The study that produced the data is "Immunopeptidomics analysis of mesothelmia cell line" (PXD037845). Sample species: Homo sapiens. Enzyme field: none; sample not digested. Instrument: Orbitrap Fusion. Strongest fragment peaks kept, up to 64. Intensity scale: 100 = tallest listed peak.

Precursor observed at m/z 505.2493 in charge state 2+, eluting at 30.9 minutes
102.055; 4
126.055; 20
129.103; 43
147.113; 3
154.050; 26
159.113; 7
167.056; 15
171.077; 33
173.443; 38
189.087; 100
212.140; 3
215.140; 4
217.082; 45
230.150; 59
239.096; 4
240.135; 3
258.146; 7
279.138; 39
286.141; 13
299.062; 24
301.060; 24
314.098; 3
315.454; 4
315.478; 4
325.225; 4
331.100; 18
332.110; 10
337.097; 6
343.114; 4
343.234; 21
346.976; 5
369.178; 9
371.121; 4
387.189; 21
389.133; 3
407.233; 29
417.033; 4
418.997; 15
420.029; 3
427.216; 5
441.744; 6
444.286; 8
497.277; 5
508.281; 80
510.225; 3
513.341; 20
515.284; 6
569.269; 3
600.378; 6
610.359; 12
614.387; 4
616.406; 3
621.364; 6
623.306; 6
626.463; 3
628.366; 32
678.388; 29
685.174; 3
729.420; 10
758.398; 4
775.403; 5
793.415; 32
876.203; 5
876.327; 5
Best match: SEDGITKIM(+15.99)
Reliability: 0.99
Calculated mass: 1008.4798 Da; Share of listed intensity explained: 48%; Bonds covered: 6 of 8; Taxon: Homo sapiens; Measured neutral mass: 1008.484 Da; Residues the ladder does not order: S1-E2, I8-M9
Explained peaks: 102.055 is imm(E), 189.087 is a2, 215.140 is y2-CH4SO, 217.082 is b2, 279.138 is y2, 286.141 is int DGI, 314.098 is b3-H2O, 332.110 is b3, 343.234 is y3-CH4SO, 371.121 is b4-H2O, 387.189 is int DGIT, 389.133 is b4, 407.233 is y3, 444.286 is y4-CH4SO, 508.281 is y4, 614.387 is y6-CH4SO, 621.364 is y5, 678.388 is y6, 729.420 is y7-CH4SO, 775.403 is y7-H2O, 793.415 is y7